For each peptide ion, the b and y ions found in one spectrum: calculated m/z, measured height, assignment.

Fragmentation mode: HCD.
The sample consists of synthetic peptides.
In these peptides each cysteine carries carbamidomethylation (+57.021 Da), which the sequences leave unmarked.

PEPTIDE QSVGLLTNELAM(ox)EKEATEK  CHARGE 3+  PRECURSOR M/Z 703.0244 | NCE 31
147.113 26 y1
216.098 34 b2
276.155 15 y2
315.166 12 b3
372.188 5 b4
377.203 11 y3
448.240 13 y4
485.272 2 b5
526.750 11 y9++
577.283 17 y5
583.292 13 y10++
647.813 4 y11++
704.835 31 y12++
755.359 91 y13++
811.901 100 y14++
834.420 15 y7
865.935 8 b16++
868.443 14 y15++
896.953 50 y16++
946.488 18 y17++
981.456 22 y8
990.004 12 y18++
1052.493 33 y9
1165.577 14 y10
1294.620 4 y11
1408.662 4 y12

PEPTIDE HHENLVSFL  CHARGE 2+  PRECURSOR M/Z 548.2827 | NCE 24
132.102 20 y1
259.609 1 b4++
275.125 10 b2
279.170 86 y2
316.151 15 b5++
365.685 25 b6++
366.202 39 y3
404.168 3 b3
409.201 55 b7++
465.271 5 y4
482.735 14 b8++
518.211 7 b4
578.355 1 y5
631.295 42 b5
692.398 1 y6
730.363 100 b6
817.395 68 b7
958.499 1 y8
964.464 20 b8

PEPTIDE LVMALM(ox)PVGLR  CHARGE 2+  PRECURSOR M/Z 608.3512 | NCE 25
175.119 8 y1
213.160 60 b2
344.200 14 b3
345.224 11 y3
401.236 11 y7++
415.237 11 b4
436.755 4 y8++
502.275 100 y9++
528.321 8 b5
541.346 100 y5
551.809 15 y10++
675.357 19 b6
688.381 36 y6
801.465 32 y7
872.502 31 y8
928.499 2 b9
1003.543 92 y9
1041.583 3 b10

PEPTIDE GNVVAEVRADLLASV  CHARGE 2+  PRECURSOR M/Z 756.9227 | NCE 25
118.086 9 y1
172.072 35 b2
205.118 100 y2
271.140 71 b3
276.155 41 y3
370.208 32 b4
389.239 14 y4
441.246 13 b5
502.324 5 y5
506.265 8 b10++
562.807 42 b11++
570.288 11 b6
619.349 59 b12++
654.867 66 b13++
669.357 5 b7
698.383 31 b14++
728.412 2 y14++
825.458 10 b8
844.489 16 y8
896.495 8 b9
943.557 14 y9
1011.522 22 b10
1072.600 26 y10
1124.606 64 b11
1143.637 60 y11
1237.690 76 b12
1242.705 27 y12
1308.727 70 b13
1395.759 3 b14

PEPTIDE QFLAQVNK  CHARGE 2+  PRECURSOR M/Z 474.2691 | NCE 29
147.113 100 y1
261.156 36 y2
276.134 11 b2
280.164 1 y5++
336.706 8 y6++
360.224 22 y3
389.218 6 b3
460.255 5 b4
488.283 26 y4
559.320 68 y5
672.404 43 y6
801.425 5 b7
819.472 8 y7

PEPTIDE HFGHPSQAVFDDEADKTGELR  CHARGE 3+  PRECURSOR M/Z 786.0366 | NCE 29
285.135 58 b2
288.203 53 y2
396.183 45 b7++
431.701 40 b8++
479.215 56 b4
481.236 36 b9++
575.315 42 y5
698.323 38 y12++
703.410 43 y6
818.437 43 y7
889.474 43 y8
939.447 100 y17++
1036.488 53 y19++
1248.570 40 y11
1395.639 78 y12

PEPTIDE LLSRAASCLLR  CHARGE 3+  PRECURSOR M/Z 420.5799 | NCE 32
175.119 29 y1
201.147 1 y3++
227.175 5 b2
271.176 4 b5++
288.203 9 y2
350.211 4 b7++
401.287 7 y3
430.226 1 b8++
470.309 1 b4
473.766 2 y8++
517.282 100 y9++
541.346 1 b5
561.318 10 y4
573.824 89 y10++
612.383 2 b6
648.350 8 y5
699.415 11 b7
719.387 6 y6
790.424 11 y7
859.445 6 b8
972.530 2 b9

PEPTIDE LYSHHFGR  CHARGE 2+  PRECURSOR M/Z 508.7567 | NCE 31
175.119 19 y1
232.140 10 y2
258.638 4 y4++
277.155 16 b2
327.167 45 y5++
370.683 71 y6++
379.209 39 y3
452.215 59 y7++
516.268 89 y4
653.327 30 y5
740.359 100 y6
903.422 23 y7

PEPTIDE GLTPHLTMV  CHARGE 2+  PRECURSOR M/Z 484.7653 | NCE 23
118.086 100 y1
171.113 50 b2
249.127 34 y2
272.160 27 b3
600.317 24 y5
697.370 77 y6
720.404 35 b7
798.418 98 y7
851.444 67 b8

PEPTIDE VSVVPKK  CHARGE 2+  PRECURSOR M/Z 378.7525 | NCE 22
147.113 7 y1
187.108 48 b2
275.208 2 y2
285.702 7 y5++
286.176 10 b3
329.218 16 y6++
372.261 58 y3
385.245 4 b4
471.329 35 y4
570.397 73 y5
657.429 100 y6

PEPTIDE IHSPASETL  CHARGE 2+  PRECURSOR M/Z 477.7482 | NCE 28
132.102 76 y1
233.150 99 y2
251.150 49 b2
297.156 3 b6++
338.182 44 b3
361.677 6 b7++
412.201 30 b8++
449.224 1 y4
506.272 30 b5
593.304 16 b6
617.314 2 y6
704.346 56 y7
722.347 100 b7
823.394 45 b8
841.405 1 y8